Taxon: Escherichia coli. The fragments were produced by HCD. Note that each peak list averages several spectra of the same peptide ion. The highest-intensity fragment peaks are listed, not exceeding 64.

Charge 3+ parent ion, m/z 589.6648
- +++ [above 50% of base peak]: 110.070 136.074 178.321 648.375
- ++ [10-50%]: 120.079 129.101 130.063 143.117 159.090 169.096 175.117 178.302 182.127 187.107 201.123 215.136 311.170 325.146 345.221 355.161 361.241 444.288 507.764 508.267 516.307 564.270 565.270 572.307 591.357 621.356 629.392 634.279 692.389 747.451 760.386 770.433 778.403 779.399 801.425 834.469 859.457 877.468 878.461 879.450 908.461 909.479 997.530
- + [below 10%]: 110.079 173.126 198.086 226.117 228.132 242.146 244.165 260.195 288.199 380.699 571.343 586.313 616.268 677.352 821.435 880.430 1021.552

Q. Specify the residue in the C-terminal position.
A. R, that is, arginine.

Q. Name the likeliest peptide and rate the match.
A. ASGILQSLYSVGFVGIR 99%

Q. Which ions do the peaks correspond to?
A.
  120.08 immonium F
  136.07 immonium Y
  175.12 y1+
  198.09 b3-H2O+
  288.20 y2+
  311.17 b4-H2O+
  345.22 y3+
  444.29 y4+
  591.36 y5+
  648.38 y6+
  747.45 y7+
  770.43 b8+
  834.47 y8+
  997.53 y9+

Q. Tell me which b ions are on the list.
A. b8.

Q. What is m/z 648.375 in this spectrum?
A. m/z 648.375 is due to y6+, that is, the last 6 residues (GFVGIR), charge 1+.